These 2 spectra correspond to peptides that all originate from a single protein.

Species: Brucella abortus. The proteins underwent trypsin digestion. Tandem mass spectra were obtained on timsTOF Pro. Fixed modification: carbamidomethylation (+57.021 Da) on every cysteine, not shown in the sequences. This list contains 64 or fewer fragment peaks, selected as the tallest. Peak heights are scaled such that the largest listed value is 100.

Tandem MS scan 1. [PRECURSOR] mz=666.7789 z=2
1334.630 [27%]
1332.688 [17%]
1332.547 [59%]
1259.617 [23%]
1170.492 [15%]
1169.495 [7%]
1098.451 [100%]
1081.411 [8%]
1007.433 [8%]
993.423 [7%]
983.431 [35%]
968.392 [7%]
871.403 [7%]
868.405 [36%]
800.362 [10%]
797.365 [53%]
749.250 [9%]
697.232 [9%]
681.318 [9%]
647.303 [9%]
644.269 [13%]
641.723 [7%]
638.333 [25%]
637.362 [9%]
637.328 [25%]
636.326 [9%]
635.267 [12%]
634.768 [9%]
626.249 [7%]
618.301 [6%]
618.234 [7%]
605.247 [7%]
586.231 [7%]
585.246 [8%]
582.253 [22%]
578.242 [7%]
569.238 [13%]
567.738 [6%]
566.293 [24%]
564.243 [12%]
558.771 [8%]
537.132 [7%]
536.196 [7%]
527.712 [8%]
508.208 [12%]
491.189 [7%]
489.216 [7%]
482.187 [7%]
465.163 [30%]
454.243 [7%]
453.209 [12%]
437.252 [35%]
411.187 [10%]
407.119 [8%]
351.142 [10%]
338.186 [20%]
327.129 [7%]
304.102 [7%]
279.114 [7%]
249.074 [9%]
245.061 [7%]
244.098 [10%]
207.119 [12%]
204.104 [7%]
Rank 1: YADDACAEYVR, 0.99
Explained peaks:
1334.630 [27%] = n/a
1332.688 [17%] = n/a
1332.547 [59%] = n/a
1259.617 [23%] = n/a
1170.492 [15%] = n/a
1169.495 [7%] = y10
1098.451 [100%] = y9
1081.411 [8%] = y9-NH3
1007.433 [8%] = n/a
993.423 [7%] = n/a
983.431 [35%] = y8
968.392 [7%] = n/a
871.403 [7%] = n/a
868.405 [36%] = y7
800.362 [10%] = n/a
797.365 [53%] = y6
749.250 [9%] = b7-H2O
697.232 [9%] = n/a
681.318 [9%] = n/a
647.303 [9%] = n/a
644.269 [13%] = n/a
641.723 [7%] = n/a
638.333 [25%] = n/a
637.362 [9%] = n/a
637.328 [25%] = y5
636.326 [9%] = n/a
635.267 [12%] = n/a
634.768 [9%] = n/a
626.249 [7%] = n/a
618.301 [6%] = n/a
618.234 [7%] = n/a
605.247 [7%] = n/a
586.231 [7%] = n/a
585.246 [8%] = y10^2
582.253 [22%] = n/a
578.242 [7%] = n/a
569.238 [13%] = n/a
567.738 [6%] = n/a
566.293 [24%] = y4
564.243 [12%] = n/a
558.771 [8%] = n/a
537.132 [7%] = n/a
536.196 [7%] = b5
527.712 [8%] = n/a
508.208 [12%] = a5
491.189 [7%] = n/a
489.216 [7%] = n/a
482.187 [7%] = n/a
465.163 [30%] = b4
454.243 [7%] = n/a
453.209 [12%] = n/a
437.252 [35%] = y3
411.187 [10%] = n/a
407.119 [8%] = n/a
351.142 [10%] = n/a
338.186 [20%] = n/a
327.129 [7%] = n/a
304.102 [7%] = n/a
279.114 [7%] = n/a
249.074 [9%] = n/a
245.061 [7%] = n/a
244.098 [10%] = n/a
207.119 [12%] = n/a
204.104 [7%] = n/a

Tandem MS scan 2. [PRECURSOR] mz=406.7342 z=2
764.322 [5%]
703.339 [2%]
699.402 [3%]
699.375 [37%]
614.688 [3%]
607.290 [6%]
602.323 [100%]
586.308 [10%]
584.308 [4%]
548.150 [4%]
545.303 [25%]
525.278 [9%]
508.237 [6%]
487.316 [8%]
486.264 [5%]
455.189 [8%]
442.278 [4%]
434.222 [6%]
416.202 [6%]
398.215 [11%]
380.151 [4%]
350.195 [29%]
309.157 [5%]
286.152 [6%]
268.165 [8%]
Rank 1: LPGLEQR, 0.95
Explained peaks:
764.322 [5%] = n/a
703.339 [2%] = n/a
699.402 [3%] = n/a
699.375 [37%] = y6
614.688 [3%] = n/a
607.290 [6%] = n/a
602.323 [100%] = y5
586.308 [10%] = n/a
584.308 [4%] = y5-H2O
548.150 [4%] = n/a
545.303 [25%] = y4
525.278 [9%] = n/a
508.237 [6%] = n/a
487.316 [8%] = n/a
486.264 [5%] = n/a
455.189 [8%] = n/a
442.278 [4%] = n/a
434.222 [6%] = n/a
416.202 [6%] = n/a
398.215 [11%] = n/a
380.151 [4%] = n/a
350.195 [29%] = y6^2
309.157 [5%] = n/a
286.152 [6%] = y2-NH3
268.165 [8%] = b3

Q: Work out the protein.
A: Riboflavin biosynthesis protein RibD (ribD, Q57DY3).

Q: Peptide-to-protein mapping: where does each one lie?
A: LPGLEQR (220-226), YADDACAEYVR (361-371).

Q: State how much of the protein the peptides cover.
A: Residues covered: 18; residues in the protein: 373; coverage: 5%.